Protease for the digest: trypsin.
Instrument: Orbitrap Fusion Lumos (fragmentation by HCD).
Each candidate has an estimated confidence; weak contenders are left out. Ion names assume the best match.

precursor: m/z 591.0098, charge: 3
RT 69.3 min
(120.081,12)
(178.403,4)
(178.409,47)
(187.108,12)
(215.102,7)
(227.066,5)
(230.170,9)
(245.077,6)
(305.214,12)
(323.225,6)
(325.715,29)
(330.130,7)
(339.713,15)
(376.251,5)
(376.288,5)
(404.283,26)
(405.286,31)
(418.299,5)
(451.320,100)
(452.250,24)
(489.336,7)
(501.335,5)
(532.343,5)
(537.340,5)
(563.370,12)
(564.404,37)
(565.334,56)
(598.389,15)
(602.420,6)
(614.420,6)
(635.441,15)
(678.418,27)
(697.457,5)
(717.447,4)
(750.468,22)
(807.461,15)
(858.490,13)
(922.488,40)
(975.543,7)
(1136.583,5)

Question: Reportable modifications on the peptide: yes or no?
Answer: Yes, the peptide bears a TMTpro tag on the N-terminus, oxidation on M1 and a TMTpro tag on K10.

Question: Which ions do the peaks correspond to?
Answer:
451.320 → y1
564.404 → y2
635.441 → y3
750.468 → y4
452.250 → b1
565.334 → b2
678.418 → b3
807.461 → b4
922.488 → b5
1136.583 → b7
501.335 → b2-64
614.420 → b3-64
858.490 → b5-64
537.340 → a2
187.108 → DV-28 internal
215.102 → DV internal
227.066 → ED-18 internal
245.077 → ED internal
330.130 → DVD internal
305.214 → cleaved tag

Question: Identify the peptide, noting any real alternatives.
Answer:
#1 [+304.2071]-M[+15.9949]LIEDVDALK[+304.2071], 99%

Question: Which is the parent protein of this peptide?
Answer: RNA-binding protein 27 (RBM27, Q9P2N5), residues 1 to 10.

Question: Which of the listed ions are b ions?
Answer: b1, b2, b3, b4, b5 and b7.